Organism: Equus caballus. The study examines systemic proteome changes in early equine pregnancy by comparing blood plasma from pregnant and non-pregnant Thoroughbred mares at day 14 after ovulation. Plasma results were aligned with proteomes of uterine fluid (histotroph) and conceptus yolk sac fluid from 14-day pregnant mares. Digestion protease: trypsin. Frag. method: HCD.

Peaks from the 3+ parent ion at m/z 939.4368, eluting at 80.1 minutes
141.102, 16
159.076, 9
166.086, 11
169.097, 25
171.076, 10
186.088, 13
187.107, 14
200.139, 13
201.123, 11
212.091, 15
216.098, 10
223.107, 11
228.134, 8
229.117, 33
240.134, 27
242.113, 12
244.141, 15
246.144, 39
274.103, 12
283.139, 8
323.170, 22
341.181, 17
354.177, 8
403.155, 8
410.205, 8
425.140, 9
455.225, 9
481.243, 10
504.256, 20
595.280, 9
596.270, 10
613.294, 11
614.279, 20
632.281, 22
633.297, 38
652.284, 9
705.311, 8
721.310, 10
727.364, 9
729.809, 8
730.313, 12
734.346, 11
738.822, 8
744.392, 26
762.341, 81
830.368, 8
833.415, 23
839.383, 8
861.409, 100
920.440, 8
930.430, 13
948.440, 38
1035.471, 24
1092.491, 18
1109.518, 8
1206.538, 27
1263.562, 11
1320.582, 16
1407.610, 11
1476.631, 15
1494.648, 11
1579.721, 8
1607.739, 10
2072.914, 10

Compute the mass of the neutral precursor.
Result 2815.289 Da; calc: (m/z − 1.00728) × 3.

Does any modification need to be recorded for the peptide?
Nope.

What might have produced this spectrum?
1. RSPYEEVSSGNGGSSLSYTNPAATSANL (high)

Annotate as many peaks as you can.
246.14 -> y2 | 744.39 -> y8 | 244.14 -> b2 | 504.26 -> b4 | 633.30 -> b5 | 762.34 -> b6 | 861.41 -> b7 | 948.44 -> b8 | 1035.47 -> b9 | 1092.49 -> b10 | 1206.54 -> b11 | 1263.56 -> b12 | 632.28 -> b12^2+ | 1320.58 -> b13 | 1407.61 -> b14 | 1494.65 -> b15 | 1607.74 -> b16 | 2072.91 -> b20 | 228.13 -> y2-H2O | 229.12 -> y2-NH3 | 727.36 -> y8-NH3 | 930.43 -> b8-H2O | 652.28 -> b13-NH3^2+ | 1476.63 -> b15-H2O | 738.82 -> b15-H2O^2+ | 734.35 -> a6 | 833.42 -> a7 | 920.44 -> a8 | 141.10 -> int. PA-CO | 159.08 -> int. SA | 169.10 -> int. PA | 186.09 -> int. AN | 187.11 -> int. VS | 201.12 -> int. SL | 216.10 -> int. TN | 240.13 -> int. PAA | 283.14 -> int. NPA | 341.18 -> int. PAAT | 354.18 -> int. NPAA | 705.31 -> int. PYEEVS

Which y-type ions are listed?
y2 and y8.

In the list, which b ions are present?
b2, b4, b5, b6, b7, b8, b9, b10, b11, b12, b13, b14, b15, b16 and b20.